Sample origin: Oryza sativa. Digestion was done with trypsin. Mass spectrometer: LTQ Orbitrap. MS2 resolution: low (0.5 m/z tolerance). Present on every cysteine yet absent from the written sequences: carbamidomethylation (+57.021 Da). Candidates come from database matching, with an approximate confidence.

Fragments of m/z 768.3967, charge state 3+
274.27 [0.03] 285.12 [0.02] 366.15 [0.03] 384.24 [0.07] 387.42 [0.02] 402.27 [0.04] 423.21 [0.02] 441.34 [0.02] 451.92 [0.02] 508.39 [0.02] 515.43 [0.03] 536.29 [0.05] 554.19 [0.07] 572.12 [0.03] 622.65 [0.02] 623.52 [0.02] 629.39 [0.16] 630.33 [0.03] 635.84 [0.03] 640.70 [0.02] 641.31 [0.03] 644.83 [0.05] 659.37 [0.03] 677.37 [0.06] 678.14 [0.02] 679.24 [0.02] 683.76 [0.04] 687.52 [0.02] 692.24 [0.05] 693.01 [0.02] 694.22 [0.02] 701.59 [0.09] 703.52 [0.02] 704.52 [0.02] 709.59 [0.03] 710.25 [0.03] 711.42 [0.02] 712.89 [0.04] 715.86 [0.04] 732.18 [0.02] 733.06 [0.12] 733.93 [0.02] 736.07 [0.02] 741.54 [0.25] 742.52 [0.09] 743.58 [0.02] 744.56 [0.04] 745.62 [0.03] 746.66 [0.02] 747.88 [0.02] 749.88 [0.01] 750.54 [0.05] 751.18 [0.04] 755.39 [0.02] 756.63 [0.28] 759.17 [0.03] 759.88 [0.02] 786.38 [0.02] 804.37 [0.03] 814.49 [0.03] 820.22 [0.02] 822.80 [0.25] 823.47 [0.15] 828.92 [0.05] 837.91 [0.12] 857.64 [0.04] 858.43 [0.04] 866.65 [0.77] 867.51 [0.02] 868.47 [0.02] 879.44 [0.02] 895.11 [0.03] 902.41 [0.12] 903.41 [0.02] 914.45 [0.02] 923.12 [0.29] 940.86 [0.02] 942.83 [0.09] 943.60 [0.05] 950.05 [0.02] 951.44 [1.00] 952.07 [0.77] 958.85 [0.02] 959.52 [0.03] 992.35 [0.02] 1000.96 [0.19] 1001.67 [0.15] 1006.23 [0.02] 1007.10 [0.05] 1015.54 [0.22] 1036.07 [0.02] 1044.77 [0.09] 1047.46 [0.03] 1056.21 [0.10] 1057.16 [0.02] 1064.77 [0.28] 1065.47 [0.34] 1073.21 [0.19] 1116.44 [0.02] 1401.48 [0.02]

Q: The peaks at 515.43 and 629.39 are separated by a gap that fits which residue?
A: Observed 113.96, residue mass 114.04, matched to asparagine (N).

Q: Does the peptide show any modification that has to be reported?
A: None.

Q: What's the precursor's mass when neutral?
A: It comes to 2302.168 Da, via (m/z − 1.00728) × 3.

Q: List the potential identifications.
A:
1) ASGSVGLSYGAHSNLCINQLVR [99%]

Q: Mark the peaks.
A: y17++ (951.44) | y15++ (866.65) | b21++ (1065.47) | y16++ (923.12) | y14++ (822.80) | y13++ (741.54) | y8 or b20++ (1015.54) | y20++ (1073.21) | y18++ (1000.96) | y5 (629.39) | b17++ (837.91) | y7 (902.41) | b21-H2O++ (1056.21) | b15++ (701.59) | y17-H2O++ or y17-NH3++ (942.83) | y19++ (1044.77) | b5-H2O (384.24) | y11++ (677.37) | b14++ (644.83) | y12++ (712.89) | b5 (402.27) | b8 (659.37) | b9-H2O (804.37) | b8-H2O (641.31) | b18++ (895.11) | y5 iso1 (630.33) | y4 (515.43) | y2 (274.27) | y7 iso1 (903.41)

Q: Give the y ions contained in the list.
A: y2, y4, y5, y7, y11, y12, y13, y14, y15, y16, y17, y18, y19 and y20.

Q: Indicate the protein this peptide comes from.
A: Isovaleryl-CoA dehydrogenase, mitochondrial (Os05g0125500, Q75IM9), residues 107 to 128.